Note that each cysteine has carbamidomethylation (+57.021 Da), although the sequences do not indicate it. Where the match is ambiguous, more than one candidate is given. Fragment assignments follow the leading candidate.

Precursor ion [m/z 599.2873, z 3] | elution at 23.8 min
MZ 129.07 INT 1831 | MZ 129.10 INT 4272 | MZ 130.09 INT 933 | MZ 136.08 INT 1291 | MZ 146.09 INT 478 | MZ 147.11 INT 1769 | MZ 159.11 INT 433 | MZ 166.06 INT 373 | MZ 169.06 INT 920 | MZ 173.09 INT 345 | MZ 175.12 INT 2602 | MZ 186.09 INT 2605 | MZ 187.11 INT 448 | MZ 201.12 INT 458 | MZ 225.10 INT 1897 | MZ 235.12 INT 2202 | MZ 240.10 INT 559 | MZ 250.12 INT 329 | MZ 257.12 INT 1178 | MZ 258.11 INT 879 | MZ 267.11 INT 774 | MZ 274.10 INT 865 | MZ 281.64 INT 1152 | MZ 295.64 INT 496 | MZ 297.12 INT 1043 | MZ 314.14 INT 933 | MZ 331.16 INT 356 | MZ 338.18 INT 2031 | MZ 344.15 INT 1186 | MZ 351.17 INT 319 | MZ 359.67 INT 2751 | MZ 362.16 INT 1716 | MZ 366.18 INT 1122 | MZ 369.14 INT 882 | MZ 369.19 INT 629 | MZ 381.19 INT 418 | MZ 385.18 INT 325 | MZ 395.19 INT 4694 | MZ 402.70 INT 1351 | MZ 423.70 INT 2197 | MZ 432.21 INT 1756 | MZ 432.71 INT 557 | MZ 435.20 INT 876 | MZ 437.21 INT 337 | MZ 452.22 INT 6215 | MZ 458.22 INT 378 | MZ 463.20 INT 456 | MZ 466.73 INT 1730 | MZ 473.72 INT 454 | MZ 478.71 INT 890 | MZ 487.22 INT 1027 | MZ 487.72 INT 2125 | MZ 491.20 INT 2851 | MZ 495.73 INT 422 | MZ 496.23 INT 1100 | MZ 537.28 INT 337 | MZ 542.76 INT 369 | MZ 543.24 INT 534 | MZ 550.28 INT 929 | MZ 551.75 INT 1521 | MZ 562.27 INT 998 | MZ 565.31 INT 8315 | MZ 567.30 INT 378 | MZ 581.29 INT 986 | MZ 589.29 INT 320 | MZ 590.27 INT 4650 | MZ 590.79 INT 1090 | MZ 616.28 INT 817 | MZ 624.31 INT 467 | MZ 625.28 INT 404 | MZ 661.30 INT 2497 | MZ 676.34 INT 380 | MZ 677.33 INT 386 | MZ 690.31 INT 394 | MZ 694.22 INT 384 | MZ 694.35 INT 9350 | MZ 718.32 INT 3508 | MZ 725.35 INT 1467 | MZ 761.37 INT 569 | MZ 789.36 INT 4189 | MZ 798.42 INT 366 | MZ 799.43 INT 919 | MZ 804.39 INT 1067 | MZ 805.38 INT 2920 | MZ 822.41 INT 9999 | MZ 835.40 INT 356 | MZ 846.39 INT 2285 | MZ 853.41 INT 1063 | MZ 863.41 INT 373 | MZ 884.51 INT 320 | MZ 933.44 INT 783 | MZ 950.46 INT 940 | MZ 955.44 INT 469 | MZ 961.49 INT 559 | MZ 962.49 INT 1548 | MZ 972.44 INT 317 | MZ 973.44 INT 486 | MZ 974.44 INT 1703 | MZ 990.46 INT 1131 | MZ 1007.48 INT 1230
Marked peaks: y1 +R at 175.12; y2 +Y at 338.18; y3 +N at 452.22; y4 +I at 565.31; y5 +E at 694.35; y6 +Q at 822.41; y7 +Q at 950.46; y8 +G at 1007.48; b2 +SH at 225.10; b3 +H at 362.16; b4 +E at 491.20; b5 +V at 590.27; b5++ at 295.64; b6 +A at 661.30; b6++ at 331.16; b7 +G at 718.32; b7++ at 359.67; b8 +A at 789.36; b8++ at 395.19; b9 +G at 846.39; b9++ at 423.70; b10 +Q at 974.44; b10++ at 487.72; b11++ +Q at 551.75; b12++ +E at 616.28; y3-NH3 at 435.20; y5-H2O at 676.34; y5-NH3 at 677.33; y6-H2O at 804.39; y6-NH3 at 805.38; y6-H2O++ at 402.70; y7-NH3 at 933.44; y7-H2O++ at 466.73; y8-NH3 at 990.46; y8-NH3++ at 495.73; b3-H2O at 344.15; b11-H2O++ at 542.76; b11-NH3++ at 543.24; a5 at 562.27; a8 at 761.37; internal AG at 129.07; internal GQ at 186.09; internal QE-H2O at 240.10; internal QQ at 257.12; internal QE at 258.11; internal HE at 267.11; internal HEV at 366.18; internal AGQQ at 385.18; imm(Y) at 136.08
Suggested sequence: SHHEVAGAGQQEINYR (near certain)
Chemical formula: C75H114N26O26; Theoretical neutral mass: 1794.8398 Da; Error: +0.2 ppm; Matched intensity: 73%; Measured neutral mass: 1794.840 Da; Stretches of unproven order: S1-H2

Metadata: Protease used: trypsin.